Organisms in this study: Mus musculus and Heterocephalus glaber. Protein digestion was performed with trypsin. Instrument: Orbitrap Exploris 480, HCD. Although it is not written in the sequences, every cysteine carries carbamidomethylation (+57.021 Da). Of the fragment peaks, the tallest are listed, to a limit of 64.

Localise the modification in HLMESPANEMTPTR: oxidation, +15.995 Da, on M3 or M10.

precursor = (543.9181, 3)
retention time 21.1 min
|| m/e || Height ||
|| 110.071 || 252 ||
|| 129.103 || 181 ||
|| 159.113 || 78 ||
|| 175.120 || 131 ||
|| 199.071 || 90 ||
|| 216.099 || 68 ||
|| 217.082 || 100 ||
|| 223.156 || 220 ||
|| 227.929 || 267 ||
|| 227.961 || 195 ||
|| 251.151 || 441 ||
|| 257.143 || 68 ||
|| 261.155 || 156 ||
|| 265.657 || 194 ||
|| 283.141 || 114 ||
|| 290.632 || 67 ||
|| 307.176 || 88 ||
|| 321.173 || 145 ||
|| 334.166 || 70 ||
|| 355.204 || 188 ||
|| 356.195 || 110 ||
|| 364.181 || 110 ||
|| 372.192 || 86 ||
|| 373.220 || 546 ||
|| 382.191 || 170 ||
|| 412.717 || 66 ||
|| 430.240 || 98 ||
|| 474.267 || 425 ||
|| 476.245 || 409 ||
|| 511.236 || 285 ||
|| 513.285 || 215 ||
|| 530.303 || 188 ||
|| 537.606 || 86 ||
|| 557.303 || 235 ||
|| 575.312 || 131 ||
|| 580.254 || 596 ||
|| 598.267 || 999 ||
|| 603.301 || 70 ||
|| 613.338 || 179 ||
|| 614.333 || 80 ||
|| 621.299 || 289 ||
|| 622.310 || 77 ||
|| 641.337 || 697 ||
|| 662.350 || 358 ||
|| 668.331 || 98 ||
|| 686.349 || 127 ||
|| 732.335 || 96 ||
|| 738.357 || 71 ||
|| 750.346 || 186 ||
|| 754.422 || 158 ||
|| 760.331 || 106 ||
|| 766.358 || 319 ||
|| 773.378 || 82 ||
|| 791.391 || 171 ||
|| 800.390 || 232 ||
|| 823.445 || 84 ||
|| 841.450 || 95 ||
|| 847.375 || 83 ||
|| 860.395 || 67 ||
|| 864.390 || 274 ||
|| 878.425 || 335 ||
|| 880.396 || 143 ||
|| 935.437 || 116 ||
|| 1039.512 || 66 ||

Result: site M10, HLMESPANEM[+15.9949]TPTR. Looking at b5+ at 598.267, y5+ at 621.299 and b7+ at 766.358, the match is with M10, not with M3.

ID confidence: 99%
Fragment annotation: H immonium = 110.071, y1+ = 175.120, internal ES-H2O = 199.071, internal ES = 217.082, a2+ = 223.156, b2+ = 251.151, internal PAN = 283.141, b5-H2O++ = 290.632, y3-NH3+ = 356.195, b3-H2O+ = 364.181, y3+ = 373.220, b3+ = 382.191, y4+ = 474.267, b4+ = 511.236, y5-CH4SO+ = 557.303, b5-H2O+ = 580.254, b5+ = 598.267, y5+ = 621.299, y6-CH4SO+ = 686.349, y6-H2O+ = 732.335, a7+ = 738.357, y6+ = 750.346, b7+ = 766.358, y7-CH4SO+ = 800.390, y7+ = 864.390, b8+ = 880.396